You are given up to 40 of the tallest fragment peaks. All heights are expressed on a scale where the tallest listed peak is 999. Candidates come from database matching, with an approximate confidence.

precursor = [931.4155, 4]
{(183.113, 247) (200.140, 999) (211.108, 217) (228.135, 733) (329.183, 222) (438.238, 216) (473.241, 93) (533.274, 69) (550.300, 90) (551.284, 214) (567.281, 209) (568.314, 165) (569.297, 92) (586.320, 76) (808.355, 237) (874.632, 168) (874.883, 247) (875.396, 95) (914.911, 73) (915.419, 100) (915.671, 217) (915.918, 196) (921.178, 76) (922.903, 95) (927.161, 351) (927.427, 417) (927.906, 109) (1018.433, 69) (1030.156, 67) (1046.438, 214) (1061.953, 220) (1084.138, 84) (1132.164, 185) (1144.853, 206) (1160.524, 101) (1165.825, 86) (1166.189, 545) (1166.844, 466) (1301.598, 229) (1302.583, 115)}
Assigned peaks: 200.140 -> a2, 211.108 -> b2-NH3, 228.135 -> b2, 329.183 -> b3, 438.238 -> y3, 473.241 -> b5, 567.281 -> y4, 568.314 -> b6-H2O, 569.297 -> b6-NH3, 586.320 -> b6, 874.632 -> y33⁴⁺, 874.883 -> y33⁴⁺ iso1, 915.419 -> prec-CH4SO⁴⁺, 915.671 -> prec-CH4SO⁴⁺ iso1, 915.918 -> b20²⁺, 927.161 -> prec-NH3⁴⁺, 1046.438 -> y29³⁺, 1084.138 -> y30³⁺, 1132.164 -> y32³⁺, 1165.825 -> y33³⁺, 1301.598 -> b14
Assignment: NLTGSLGGGEDKGDGDKSAAEAQGM(ox)SREEYEEYQK
Estimated probability: 0.60
Not ruled out: another sequence or form (confidence 0.40)

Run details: Sample species: Homo sapiens. enzyme=trypsin. Spectra were acquired by HCD fragmentation.